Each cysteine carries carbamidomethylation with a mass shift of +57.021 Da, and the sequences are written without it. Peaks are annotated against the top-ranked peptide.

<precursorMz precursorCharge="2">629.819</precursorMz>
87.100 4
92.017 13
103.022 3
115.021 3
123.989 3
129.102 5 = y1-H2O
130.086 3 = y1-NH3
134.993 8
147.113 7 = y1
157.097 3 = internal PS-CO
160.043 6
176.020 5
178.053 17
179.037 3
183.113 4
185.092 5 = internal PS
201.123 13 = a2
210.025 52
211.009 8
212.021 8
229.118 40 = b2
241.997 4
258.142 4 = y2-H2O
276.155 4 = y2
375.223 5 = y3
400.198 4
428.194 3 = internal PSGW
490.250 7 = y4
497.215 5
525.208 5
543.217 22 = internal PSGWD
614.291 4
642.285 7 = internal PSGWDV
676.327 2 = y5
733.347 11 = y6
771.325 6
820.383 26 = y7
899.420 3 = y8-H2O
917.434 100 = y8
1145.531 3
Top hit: IDIPSGWDVEK [near certain, 99%]
Chemical formula: C57H87N13O19
Theoretical neutral mass: 1257.6241 Da
Explained intensity: 62%
Protein: NAD(P)H-hydrate epimerase (NAXE, Q8NCW5)
Protein positions: 217-227
Protein's organism: Homo sapiens
Measured neutral mass: 1257.623 Da
Peptide ends: one end was not made by the enzyme
Residues the ladder does not order: I1-D2

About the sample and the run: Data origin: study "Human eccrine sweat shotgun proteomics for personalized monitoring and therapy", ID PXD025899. The sample material stems from Homo sapiens. The sample: material: eccrine sweat; clinical group: healthy. For digestion, trypsin was used. Tandem mass spectra were obtained on Q Exactive Plus. Multiply charged fragments may be listed at their singly charged m/z, since the data were charge-deconvoluted.